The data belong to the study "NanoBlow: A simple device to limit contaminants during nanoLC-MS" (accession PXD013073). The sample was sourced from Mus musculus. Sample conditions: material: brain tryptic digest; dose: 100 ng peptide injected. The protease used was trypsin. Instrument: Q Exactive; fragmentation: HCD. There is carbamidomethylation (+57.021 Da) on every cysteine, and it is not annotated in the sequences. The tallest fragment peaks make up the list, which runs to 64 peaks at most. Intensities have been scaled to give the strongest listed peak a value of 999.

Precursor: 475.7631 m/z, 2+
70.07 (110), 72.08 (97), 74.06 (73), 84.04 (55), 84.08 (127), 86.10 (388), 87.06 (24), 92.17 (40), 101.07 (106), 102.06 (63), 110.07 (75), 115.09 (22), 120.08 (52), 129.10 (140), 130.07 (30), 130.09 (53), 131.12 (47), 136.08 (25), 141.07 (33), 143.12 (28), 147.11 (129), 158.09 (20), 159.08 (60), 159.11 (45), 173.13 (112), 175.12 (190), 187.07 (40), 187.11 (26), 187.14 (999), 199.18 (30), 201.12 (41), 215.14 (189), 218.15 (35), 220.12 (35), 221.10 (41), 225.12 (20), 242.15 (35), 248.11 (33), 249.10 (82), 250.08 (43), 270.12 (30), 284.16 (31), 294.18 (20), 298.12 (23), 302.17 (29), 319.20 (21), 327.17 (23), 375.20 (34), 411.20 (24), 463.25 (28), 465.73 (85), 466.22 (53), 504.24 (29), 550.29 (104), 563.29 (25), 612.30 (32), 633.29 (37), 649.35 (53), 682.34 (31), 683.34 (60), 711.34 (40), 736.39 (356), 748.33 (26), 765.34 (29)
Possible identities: {"TISVSGSTAK": "confident, 99%"}
Modifications: none
Elemental formula: C39H71N11O16
Calculated mass: 949.5080 Da
Mass error: +3.8 ppm
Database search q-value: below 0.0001
Order not fixed by the main ion series: T1-I2, G6-S7
Peaks accounted for:
70.07 110 unknown
72.08 97 imm(V)
74.06 73 a1
84.04 55 unknown
84.08 127 imm(K-NH3)
86.10 388 imm(L/I)
87.06 24 unknown
92.17 40 unknown
101.07 106 unknown
102.06 63 unknown
110.07 75 unknown
115.09 22 unknown
120.08 52 unknown
129.10 140 y1-H2O
130.07 30 unknown
130.09 53 y1-NH3
131.12 47 unknown
136.08 25 unknown
141.07 33 unknown
143.12 28 unknown
147.11 129 y1
158.09 20 unknown
159.08 60 unknown
159.11 45 int SV-CO
173.13 112 unknown
175.12 190 unknown
187.07 40 unknown
187.11 26 int SV
187.14 999 a2
199.18 30 unknown
201.12 41 y2-NH3
215.14 189 b2
218.15 35 y2
220.12 35 unknown
221.10 41 unknown
225.12 20 unknown
242.15 35 unknown
248.11 33 unknown
249.10 82 unknown
250.08 43 unknown
270.12 30 unknown
284.16 31 b3-H2O
294.18 20 unknown
298.12 23 unknown
302.17 29 b3
319.20 21 y3
327.17 23 unknown
375.20 34 unknown
411.20 24 unknown
463.25 28 y5
465.73 85 unknown
466.22 53 unknown
504.24 29 unknown
550.29 104 y6
563.29 25 unknown
612.30 32 unknown
633.29 37 unknown
649.35 53 y7
682.34 31 unknown
683.34 60 unknown
711.34 40 unknown
736.39 356 y8
748.33 26 unknown
765.34 29 unknown